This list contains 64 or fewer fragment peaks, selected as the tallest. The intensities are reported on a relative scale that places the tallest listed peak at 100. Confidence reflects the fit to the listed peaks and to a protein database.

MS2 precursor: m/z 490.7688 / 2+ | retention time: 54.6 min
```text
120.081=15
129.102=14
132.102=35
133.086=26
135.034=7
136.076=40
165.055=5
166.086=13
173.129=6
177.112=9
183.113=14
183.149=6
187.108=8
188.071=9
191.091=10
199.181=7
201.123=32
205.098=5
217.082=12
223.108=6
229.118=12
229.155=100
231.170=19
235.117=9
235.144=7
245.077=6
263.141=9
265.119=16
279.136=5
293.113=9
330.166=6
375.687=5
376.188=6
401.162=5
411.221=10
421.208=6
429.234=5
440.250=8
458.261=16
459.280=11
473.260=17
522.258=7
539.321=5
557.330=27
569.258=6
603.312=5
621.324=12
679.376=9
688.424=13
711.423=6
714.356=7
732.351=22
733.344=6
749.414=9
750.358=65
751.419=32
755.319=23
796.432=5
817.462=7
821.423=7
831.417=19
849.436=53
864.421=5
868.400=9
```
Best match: YEKTVEVL [firm]
Calculated mass: 979.5226 Da
Mass error: +0.4 ppm
Explained intensity: 34%
Backbone bonds with an ion: 7 of 7
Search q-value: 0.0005
Residues the ladder does not order: none
Peak assignments:
m/z 132.102: y1
m/z 231.170: y2
m/z 459.280: y4
m/z 688.424: y6
m/z 817.462: y7
m/z 293.113: b2
m/z 421.208: b3
m/z 522.258: b4
m/z 621.324: b5
m/z 375.687: b6^2+
m/z 849.436: b7
m/z 603.312: b5-H2O
m/z 732.351: b6-H2O
m/z 733.344: b6-NH3
m/z 831.417: b7-H2O
m/z 265.119: a2
m/z 330.166: internal-TVE
m/z 429.234: internal-TVEV
m/z 458.261: internal-EKTV
m/z 136.076: immonium Y

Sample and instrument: The origin of the sample is Homo sapiens. Protease: none. Instrument used: Orbitrap Ascend.